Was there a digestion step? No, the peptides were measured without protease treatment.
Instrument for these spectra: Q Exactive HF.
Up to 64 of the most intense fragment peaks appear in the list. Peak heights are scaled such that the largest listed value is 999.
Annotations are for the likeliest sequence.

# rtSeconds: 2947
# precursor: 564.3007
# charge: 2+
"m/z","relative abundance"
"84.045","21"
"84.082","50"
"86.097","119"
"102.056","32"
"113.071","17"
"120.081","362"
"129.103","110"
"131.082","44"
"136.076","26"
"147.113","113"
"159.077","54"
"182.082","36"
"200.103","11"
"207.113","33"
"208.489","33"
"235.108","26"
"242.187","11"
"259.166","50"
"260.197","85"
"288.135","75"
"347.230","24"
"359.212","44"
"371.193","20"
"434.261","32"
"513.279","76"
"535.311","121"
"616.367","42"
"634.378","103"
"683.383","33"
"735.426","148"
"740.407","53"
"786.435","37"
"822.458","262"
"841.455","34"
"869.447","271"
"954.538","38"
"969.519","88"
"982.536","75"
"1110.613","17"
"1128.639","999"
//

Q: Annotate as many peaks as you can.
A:
147.113  y1 +K
347.230  y3 +TV
434.261  y4 +S
535.311  y5 +T
634.378  y6 +V
735.426  y7 +T
822.458  y8 +S
969.519  y9 +F
159.077  b2 +GT
129.103  y1-H2O
616.367  y6-H2O
359.212  y7-H2O(2+)
288.135  b3-H2O
131.082  a2
84.082  Imm-K-NH3
120.081  Imm-F

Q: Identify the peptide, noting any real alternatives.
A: GTFSTVTSTVK
Assignment confidence: 0.99

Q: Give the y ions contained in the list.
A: y1, y3, y4, y5, y6, y7, y8 and y9.

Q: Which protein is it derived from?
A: Signal recognition particle receptor subunit alpha (SRPRA, P08240), residues 376 to 386.